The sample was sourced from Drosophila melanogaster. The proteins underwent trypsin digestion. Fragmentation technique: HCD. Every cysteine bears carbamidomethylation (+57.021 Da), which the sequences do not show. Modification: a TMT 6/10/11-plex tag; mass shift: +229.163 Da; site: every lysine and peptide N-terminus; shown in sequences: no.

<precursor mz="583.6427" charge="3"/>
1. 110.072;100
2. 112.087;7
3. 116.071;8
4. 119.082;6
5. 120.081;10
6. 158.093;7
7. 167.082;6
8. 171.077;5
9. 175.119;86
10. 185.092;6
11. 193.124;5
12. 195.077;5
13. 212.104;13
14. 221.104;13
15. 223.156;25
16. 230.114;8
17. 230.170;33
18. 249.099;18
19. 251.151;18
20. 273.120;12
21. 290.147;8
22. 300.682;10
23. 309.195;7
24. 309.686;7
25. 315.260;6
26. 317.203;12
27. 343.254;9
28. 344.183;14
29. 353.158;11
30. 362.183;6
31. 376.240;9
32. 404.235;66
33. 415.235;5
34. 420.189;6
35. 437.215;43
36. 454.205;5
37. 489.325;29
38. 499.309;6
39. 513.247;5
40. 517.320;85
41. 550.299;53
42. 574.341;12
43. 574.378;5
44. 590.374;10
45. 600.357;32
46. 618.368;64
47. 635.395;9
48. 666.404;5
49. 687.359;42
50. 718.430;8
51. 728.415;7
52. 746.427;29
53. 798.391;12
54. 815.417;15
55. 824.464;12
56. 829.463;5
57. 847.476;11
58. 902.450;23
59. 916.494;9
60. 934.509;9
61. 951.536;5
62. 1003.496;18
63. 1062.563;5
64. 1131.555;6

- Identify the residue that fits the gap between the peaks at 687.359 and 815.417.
  The observed gap, 128.058, agrees with the residue mass of glutamine (Q), 128.059.

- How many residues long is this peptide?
  Residue count: 13.

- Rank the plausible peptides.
  - SSLTQTSQHIFDR | near certain

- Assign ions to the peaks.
  110.07 = immonium H; 112.09 = immonium R-NH3; 120.08 = immonium F; 158.09 = y1-NH3; 175.12 = y1; 212.10 = internal-TQ-H2O; 223.16 = internal-HI-CO; 230.11 = internal-TQ; 230.17 = whole tag; 251.15 = internal-HI; 273.12 = y2-NH3; 290.15 = y2; 317.20 = b1; 344.18 = y5^2; 353.16 = internal-SQH; 376.24 = a2; 404.24 = b2; 420.19 = y3-NH3; 437.22 = y3; 454.21 = internal-TSQH; 489.33 = a3; 499.31 = b3-H2O; 513.25 = internal-HIFD; 517.32 = b3; 550.30 = y4; 590.37 = a4; 600.36 = b4-H2O; 618.37 = b4; 687.36 = y5; 718.43 = a5; 728.42 = b5-H2O; 746.43 = b5; 798.39 = y6-NH3; 815.42 = y6; 829.46 = b6-H2O; 847.48 = b6; 902.45 = y7; 916.49 = b7-H2O; 934.51 = b7; 1003.50 = y8; 1062.56 = b8; 1131.56 = y9

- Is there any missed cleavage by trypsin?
  Missed sites: 0.

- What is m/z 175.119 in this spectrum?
  At m/z 175.119 the ion is y1, which denotes the last residue (R), charge 1+.

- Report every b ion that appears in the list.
  b1, b2, b3, b4, b5, b6, b7 and b8.